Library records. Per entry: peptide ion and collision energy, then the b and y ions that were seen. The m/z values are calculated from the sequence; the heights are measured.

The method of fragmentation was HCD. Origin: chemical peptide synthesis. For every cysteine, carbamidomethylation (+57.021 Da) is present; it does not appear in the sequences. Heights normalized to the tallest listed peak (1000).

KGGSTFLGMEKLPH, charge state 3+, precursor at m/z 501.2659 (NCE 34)
- 156.077	840 y1
- 186.124	30 b2
- 243.145	20 b3
- 247.658	30 y4++
- 253.130	1000 y2
- 312.179	30 y5++
- 330.177	20 b4
- 346.192	10 b7++
- 366.214	150 y3
- 377.699	110 y6++
- 406.210	170 y7++
- 431.225	220 b5
- 462.752	70 y8++
- 494.309	110 y4
- 536.286	40 y9++
- 578.293	560 b6
- 586.810	20 y10++
- 623.351	160 y5
- 625.334	40 b12++
- 658.837	20 y12++
- 673.860	30 b13++
- 687.348	90 y13++
- 691.377	50 b7
- 748.399	190 b8
- 754.392	60 y6
- 811.413	270 y7
- 879.439	40 b9
- 924.497	70 y8
- 1008.482	60 b10
- 1136.577	10 b11

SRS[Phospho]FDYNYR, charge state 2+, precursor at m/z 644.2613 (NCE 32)
- 175.119	540 y1
- 244.140	220 b2
- 338.182	150 y2
- 411.139	120 b3
- 452.225	90 y3
- 615.289	1000 y4
- 673.234	290 b5
- 730.315	240 y5
- 877.384	370 y6
- 950.340	140 b7
- 1044.382	100 y7

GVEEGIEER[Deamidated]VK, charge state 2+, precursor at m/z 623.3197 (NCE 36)
- 147.113	280 y1
- 157.097	1000 b2
- 246.181	360 y2
- 286.140	270 b3
- 403.266	180 y3
- 415.182	30 b4
- 472.204	20 b5
- 532.309	240 y4
- 661.352	500 y5
- 774.436	110 y6
- 831.457	440 y7
- 960.500	160 y8
- 1089.542	100 y9

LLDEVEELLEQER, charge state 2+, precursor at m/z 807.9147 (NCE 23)
- 175.119	200 y1
- 227.175	470 b2
- 304.162	310 y2
- 342.202	210 b3
- 432.220	300 y3
- 471.245	410 b4
- 561.263	760 y4
- 570.313	500 b5
- 674.347	620 y5
- 699.356	210 b6
- 787.431	410 y6
- 828.399	580 b7
- 916.473	500 y7
- 941.483	580 b8
- 1045.516	1000 y8
- 1054.567	390 b9
- 1144.584	320 y9
- 1183.609	120 b10
- 1273.627	160 y10
- 1388.654	590 y11

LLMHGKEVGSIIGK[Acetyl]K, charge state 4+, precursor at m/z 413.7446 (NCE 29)
- 147.113	180 y1
- 227.175	170 b2
- 244.166	110 y4++
- 317.218	160 y2
- 374.240	1000 y3
- 405.221	30 b7++
- 432.254	30 y12+++
- 454.755	30 b8++
- 483.265	30 b9++
- 487.324	600 y4
- 495.275	60 b4
- 526.781	100 b10++
- 552.296	30 b5
- 583.324	10 b11++
- 600.408	30 y5
- 647.878	10 y12++
- 680.391	20 b6
- 687.440	10 y6
- 809.434	40 b7
- 908.502	30 b8
- 965.524	20 b9
- 1052.556	50 b10